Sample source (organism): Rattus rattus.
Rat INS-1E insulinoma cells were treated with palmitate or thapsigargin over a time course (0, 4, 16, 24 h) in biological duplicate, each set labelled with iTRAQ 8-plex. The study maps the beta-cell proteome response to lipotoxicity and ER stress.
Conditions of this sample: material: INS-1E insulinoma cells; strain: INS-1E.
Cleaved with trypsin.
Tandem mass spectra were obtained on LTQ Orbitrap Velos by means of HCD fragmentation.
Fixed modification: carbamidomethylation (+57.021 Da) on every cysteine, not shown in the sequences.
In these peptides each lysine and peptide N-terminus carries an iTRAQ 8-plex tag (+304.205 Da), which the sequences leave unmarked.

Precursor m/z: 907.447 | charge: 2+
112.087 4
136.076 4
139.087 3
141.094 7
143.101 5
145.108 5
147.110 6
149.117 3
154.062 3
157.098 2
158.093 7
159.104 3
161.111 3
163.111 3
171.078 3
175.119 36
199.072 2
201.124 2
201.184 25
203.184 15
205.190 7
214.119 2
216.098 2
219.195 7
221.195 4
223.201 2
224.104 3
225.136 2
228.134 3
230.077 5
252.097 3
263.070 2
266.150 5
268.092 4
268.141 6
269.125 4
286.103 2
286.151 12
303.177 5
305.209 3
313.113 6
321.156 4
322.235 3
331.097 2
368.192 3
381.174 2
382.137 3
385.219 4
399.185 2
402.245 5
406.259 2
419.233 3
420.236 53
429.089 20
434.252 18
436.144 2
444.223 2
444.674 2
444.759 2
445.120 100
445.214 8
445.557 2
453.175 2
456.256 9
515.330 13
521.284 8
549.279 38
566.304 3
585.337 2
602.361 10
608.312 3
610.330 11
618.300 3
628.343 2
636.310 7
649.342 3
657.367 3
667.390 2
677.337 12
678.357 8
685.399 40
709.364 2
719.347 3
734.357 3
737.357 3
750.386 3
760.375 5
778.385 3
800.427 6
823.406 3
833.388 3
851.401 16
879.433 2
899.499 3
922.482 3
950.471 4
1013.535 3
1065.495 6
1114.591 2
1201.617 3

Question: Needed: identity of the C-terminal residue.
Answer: R = arginine.

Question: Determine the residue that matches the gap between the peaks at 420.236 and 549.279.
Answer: The distance between the peaks is 129.043, which fits the residue mass of glutamate (E), 129.043.

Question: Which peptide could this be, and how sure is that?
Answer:
1. DESTNVDM[+15.9949]SLVQR (very strong, 99%)

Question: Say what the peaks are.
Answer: y1 at 175.119 | y2 at 303.177 | y3 at 402.245 | y4 at 515.330 | y5 at 602.361 | b1 at 420.236 | b2 at 549.279 | b3 at 636.310 | b4 at 737.357 | b5 at 851.401 | b6 at 950.471 | b7 at 1065.495 | y1-NH3 at 158.093 | y2-NH3 at 286.151 | y3-NH3 at 385.219 | y5-NH3 at 585.337 | y6-CH4SO at 685.399 | y7-CH4SO at 800.427 | y8-CH4SO at 899.499 | y9-CH4SO at 1013.535 | y10-CH4SO at 1114.591 | y11-CH4SO at 1201.617 | b3-H2O at 618.300 | b4-H2O at 719.347 | b5-H2O at 833.388 | a2 at 521.284 | a3 at 608.312 | a4 at 709.364 | a5 at 823.406 | a6 at 922.482 | imm(R-NH3) at 112.087 | tag ion at 305.209